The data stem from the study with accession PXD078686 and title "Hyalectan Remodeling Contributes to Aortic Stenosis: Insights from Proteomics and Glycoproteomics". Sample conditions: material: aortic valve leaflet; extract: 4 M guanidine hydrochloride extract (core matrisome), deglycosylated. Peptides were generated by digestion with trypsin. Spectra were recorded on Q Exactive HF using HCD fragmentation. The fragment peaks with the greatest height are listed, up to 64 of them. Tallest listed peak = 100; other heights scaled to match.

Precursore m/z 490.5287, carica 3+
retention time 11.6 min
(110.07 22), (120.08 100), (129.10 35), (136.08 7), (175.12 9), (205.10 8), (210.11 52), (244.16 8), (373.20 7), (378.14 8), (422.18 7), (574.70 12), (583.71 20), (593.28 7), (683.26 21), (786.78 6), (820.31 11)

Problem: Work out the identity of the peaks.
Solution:
ion	m/z
y1	175.12
y3	422.18
y5	683.26
y6	820.31
y9++	583.71
b2	205.10
y9-H2O++	574.70
immonium H	110.07
immonium F	120.08

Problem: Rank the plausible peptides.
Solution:
1. FGVGC(cam)EHTC(cam)SC(cam)R, 99%

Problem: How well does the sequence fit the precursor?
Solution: The computed m/z is 490.5288; the error is therefore -0.2 ppm.

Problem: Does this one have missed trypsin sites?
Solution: None were missed.

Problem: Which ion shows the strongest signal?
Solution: At m/z 120.08 the ion is immonium F, which denotes the immonium ion of phenylalanine.

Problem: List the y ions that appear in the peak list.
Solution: y1, y3, y5, y6 and y9.